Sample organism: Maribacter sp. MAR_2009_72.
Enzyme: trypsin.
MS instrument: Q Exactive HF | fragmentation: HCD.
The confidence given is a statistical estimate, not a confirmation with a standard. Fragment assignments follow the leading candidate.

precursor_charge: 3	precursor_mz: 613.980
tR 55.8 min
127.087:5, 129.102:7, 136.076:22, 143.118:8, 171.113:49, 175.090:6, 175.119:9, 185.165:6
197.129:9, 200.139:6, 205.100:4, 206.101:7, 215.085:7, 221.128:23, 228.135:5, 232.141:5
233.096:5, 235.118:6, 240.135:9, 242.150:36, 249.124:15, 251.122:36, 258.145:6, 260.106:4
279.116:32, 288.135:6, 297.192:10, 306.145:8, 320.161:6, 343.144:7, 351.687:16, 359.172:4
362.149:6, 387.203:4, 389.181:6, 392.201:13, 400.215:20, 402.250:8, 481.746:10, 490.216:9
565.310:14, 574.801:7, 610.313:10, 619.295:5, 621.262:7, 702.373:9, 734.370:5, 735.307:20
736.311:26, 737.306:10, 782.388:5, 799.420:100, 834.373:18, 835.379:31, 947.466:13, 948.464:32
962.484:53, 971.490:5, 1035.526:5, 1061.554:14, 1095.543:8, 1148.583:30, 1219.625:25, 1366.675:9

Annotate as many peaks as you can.
175.119 is y1+ +R, 402.250 is y3+ +LN, 565.310 is y4+ +Y, 702.373 is y5+ +H, 351.687 is y5++, 799.420 is y6+ +P, 400.215 is y6++, 962.484 is y7+ +Y, 481.746 is y7++, 1061.554 is y8+ +V, 1148.583 is y9+ +S, 574.801 is y9++, 1219.625 is y10+ +A, 610.313 is y10++, 1366.675 is y11+ +F, 734.370 is y12++ +T, 171.113 is b2+ +IG, 242.150 is b3+ +A, 782.388 is y6-NH3+, 143.118 is a2+, 200.139 is int. LN-CO, 205.100 is int. MT-CO, 215.085 is int. MT-H2O, 221.128 is int. TF-CO, 228.135 is int. LN, 233.096 is int. MT, 235.118 is int. PH, 240.135 is int. ASV-H2O, 249.124 is int. TF, 258.145 is int. ASV, 260.106 is int. GAM, 288.135 is int. FAS-H2O, 306.145 is int. FAS, 320.161 is int. TFA, 136.076 is imm(Y)

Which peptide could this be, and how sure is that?
IGAMTFASVYPHYLNR
Confidence: 99%
Likely co-fragmented peptide: MFLVNMEEGR, charge 2, m/z 613.29; its peaks: 232.141 is y2+, 279.116 is b2+, 392.201 is b3+, 621.262 is y5+, 735.307 is y6+, 834.373 is y7+, 947.466 is y8+